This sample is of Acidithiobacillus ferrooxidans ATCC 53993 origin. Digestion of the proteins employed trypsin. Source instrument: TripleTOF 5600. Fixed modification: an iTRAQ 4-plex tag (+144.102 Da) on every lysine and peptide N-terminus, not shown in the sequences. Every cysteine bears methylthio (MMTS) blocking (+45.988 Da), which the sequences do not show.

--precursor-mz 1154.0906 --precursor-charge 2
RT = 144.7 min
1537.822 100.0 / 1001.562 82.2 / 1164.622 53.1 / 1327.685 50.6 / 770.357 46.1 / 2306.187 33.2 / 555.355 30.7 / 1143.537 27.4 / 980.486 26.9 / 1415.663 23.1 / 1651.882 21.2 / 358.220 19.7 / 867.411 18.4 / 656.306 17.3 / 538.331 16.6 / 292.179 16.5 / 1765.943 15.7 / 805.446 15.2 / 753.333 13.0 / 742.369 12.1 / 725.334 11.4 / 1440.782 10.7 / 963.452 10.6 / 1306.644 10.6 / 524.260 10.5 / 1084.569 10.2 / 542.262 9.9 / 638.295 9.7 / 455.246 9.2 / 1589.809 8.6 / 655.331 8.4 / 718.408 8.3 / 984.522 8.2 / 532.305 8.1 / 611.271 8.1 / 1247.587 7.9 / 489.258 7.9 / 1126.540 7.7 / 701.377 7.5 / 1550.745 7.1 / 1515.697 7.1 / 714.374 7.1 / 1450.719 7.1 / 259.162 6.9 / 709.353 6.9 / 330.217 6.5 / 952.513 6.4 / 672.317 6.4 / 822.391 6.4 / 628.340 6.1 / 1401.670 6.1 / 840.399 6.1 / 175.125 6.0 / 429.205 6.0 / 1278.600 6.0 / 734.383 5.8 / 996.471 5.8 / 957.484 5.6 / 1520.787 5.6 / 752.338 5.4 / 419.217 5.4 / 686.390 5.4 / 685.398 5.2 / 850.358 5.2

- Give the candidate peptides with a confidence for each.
  1. FYSNNPLYYPVSYPGILR: 0.99

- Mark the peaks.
  292.179 b1, 455.246 b2, 524.260 b3-H2O, 538.331 y5-NH3, 542.262 b3, 555.355 y5, 638.295 b4-H2O, 655.331 y11-H2O++, 656.306 b4, 701.377 y6-NH3, 718.408 y6, 752.338 b5-H2O, 753.333 b5-NH3, 770.357 b5, 805.446 y7, 867.411 b6, 963.452 b7-NH3, 980.486 b7, 984.522 y9-NH3, 1001.562 y9, 1126.540 b8-NH3, 1143.537 b8, 1164.622 y10, 1306.644 b9, 1327.685 y11, 1440.782 y12, 1520.787 y13-NH3, 1537.822 y13, 1651.882 y14, 1765.943 y15

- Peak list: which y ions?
  y5, y6, y7, y9, y10, y11, y12, y13, y14 and y15.

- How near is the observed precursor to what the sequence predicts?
  The theoretical m/z is 1154.1001, which gives an error of -8.3 ppm.

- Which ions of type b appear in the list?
  b1, b2, b3, b4, b5, b6, b7, b8 and b9.

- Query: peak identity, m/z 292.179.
  Ion: b1. m/z: 292.179. Corresponds to the first residue (F), charge 1+.